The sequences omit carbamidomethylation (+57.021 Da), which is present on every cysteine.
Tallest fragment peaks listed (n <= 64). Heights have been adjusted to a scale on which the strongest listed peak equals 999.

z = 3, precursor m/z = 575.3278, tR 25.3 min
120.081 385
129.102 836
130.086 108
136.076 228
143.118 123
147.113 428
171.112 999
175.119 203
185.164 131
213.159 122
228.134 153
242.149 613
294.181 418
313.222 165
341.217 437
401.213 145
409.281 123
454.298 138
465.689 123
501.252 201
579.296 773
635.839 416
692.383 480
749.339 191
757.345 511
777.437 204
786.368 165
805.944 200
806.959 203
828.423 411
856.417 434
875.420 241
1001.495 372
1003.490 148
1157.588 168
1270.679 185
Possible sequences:
* LGAVIIGVSKDSAASHAK	99%
Elemental formula: C75H130N22O24; Calculated monoisotopic mass: 1722.9628 Da; Share of listed intensity explained: 66%; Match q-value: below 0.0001; From protein: thioredoxin-dependent peroxiredoxin (CCNA_01947, A0A0H3CAR2); Residues whose order the peaks leave open: G7-V8, S9-K10, D11-A17
Peak identities: 129.102 -> y1-H2O+, 130.086 -> y1-NH3+, 143.118 -> a2+, 147.113 -> y1+, 171.112 -> b2+, 185.164 -> internal VI-CO, 213.159 -> internal VI, 228.134 -> internal GAV, 242.149 -> b3+, 313.222 -> a4+, 341.217 -> b4+, 454.298 -> b5+, 501.252 -> y10++, 579.296 -> y12++, 635.839 -> y13++, 692.383 -> y14++, 777.437 -> y16++, 786.368 -> y8+, 805.944 -> y17++, 1001.495 -> y10+, 1157.588 -> y12+, 1270.679 -> y13+

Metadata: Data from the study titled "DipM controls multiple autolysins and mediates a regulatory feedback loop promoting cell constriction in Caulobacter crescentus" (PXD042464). The sample material stems from Caulobacter vibrioides. Sample conditions: strain: NA1000 derivative; material: cells; extract: anti-FLAG co-immunoprecipitation after formaldehyde crosslinking. The proteins had been digested by trypsin. These are HCD spectra acquired on Q Exactive Plus.